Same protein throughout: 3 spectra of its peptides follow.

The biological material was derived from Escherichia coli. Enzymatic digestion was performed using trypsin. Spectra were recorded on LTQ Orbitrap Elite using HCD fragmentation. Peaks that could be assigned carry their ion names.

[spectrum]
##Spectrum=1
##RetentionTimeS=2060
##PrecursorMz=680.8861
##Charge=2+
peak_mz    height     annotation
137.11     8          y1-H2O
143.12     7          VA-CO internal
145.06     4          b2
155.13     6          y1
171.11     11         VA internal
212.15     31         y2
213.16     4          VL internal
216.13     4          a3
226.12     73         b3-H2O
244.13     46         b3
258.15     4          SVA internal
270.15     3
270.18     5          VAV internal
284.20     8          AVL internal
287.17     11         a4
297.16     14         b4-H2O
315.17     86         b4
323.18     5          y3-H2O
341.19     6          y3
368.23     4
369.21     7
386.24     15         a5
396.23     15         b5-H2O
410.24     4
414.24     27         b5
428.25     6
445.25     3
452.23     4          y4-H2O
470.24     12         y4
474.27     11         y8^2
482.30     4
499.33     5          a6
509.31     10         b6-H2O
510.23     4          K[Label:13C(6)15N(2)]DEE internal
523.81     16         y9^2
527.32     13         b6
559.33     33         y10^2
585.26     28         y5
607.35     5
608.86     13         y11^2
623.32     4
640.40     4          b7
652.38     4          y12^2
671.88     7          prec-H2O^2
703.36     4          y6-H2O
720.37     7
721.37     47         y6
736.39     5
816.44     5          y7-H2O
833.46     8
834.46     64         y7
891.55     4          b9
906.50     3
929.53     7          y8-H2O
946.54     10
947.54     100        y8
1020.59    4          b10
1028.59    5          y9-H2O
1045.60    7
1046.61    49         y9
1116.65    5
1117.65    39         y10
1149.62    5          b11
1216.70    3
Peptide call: GSVAVLIK[Label:13C(6)15N(2)]DEEGK[Label:13C(6)15N(2)]
Chance of being right: 99%

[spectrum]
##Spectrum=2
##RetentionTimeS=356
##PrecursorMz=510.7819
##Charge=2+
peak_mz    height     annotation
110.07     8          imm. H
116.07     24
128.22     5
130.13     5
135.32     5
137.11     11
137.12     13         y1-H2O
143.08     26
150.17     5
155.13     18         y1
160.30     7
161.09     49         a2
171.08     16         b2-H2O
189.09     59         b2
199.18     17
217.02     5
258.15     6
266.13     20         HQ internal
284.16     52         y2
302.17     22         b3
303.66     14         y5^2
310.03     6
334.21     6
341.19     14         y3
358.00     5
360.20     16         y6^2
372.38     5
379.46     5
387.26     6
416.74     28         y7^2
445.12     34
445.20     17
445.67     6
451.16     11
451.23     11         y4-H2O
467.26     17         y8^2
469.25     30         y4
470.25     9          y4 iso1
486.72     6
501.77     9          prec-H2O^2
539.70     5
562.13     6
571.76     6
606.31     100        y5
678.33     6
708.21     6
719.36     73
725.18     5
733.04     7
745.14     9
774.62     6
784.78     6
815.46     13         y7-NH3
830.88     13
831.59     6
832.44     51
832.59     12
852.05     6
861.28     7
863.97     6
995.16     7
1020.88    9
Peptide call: STLIHQGEK[Label:13C(6)15N(2)]
Chance of being right: 99%

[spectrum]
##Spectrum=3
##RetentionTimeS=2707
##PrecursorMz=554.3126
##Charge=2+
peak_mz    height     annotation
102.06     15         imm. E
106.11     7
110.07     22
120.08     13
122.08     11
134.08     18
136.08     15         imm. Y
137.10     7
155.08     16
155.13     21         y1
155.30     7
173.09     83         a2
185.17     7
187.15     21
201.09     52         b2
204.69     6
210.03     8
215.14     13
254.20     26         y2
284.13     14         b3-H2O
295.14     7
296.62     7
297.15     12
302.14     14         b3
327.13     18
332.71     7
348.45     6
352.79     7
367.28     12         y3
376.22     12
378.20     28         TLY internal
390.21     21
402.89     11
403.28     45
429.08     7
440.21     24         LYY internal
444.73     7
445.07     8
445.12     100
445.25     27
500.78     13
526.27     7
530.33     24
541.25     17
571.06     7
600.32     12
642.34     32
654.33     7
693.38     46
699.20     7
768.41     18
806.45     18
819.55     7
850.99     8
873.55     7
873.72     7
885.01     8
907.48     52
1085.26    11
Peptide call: AETLYYIVK[Label:13C(6)15N(2)]
Chance of being right: 99%

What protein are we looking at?
cAMP-activated global transcriptional regulator CRP (crp, P0ACK0).

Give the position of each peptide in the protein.
STLIHQGEK (28-36), AETLYYIVK (37-45), GSVAVLIKDEEGK (46-58).

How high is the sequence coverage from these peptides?
31 of 210 residues, which is 15%.